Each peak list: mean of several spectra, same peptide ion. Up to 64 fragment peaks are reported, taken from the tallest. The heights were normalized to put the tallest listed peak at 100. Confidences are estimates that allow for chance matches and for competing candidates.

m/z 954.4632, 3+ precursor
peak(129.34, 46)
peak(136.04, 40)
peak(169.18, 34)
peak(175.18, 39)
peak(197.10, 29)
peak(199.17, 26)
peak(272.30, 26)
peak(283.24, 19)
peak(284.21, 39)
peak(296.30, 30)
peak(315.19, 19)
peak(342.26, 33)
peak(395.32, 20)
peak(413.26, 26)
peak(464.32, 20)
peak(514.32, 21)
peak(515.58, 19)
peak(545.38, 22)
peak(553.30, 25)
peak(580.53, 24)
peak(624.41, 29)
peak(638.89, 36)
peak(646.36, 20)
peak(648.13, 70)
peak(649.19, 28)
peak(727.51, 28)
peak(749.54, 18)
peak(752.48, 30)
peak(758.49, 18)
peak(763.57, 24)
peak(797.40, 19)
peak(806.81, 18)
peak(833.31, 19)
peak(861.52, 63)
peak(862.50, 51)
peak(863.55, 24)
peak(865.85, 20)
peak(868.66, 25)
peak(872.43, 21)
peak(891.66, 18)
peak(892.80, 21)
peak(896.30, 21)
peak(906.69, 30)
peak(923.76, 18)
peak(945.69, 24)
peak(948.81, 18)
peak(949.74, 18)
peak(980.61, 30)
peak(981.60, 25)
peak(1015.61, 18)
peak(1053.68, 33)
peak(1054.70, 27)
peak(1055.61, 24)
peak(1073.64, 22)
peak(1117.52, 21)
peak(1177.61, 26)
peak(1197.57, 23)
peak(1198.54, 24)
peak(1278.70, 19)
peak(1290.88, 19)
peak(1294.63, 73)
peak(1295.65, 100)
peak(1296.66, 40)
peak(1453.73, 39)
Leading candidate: GKPVVVYFYPADETPGC[Carbamidomethyl]TKQAC[Carbamidomethyl]AFR (confident, 98%)
Modified residues: carbamidomethylation on C17 and carbamidomethylation on C22
Calculated mass: 2860.3677 Da
Intensity explained: 31%
Bond coverage: 11 of 24
Peak labels:
136.04: immonium Y
169.18: b2-17
175.18: y1
283.24: b3
464.32: b5-17
553.30: y4
580.53: b6
624.41: y5
752.48: y6
763.57: y13(2+)
948.81: p-18(3+)
981.60: y8
1053.68: b9
1054.70: b9 isotope
1198.54: y10
1278.70: y11-17
1295.65: y11
1296.66: y11 isotope

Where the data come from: Biological source: Zea mays. For these spectra the fragmentation method was HCD. Expect fragment mass errors of up to 0.5 m/z.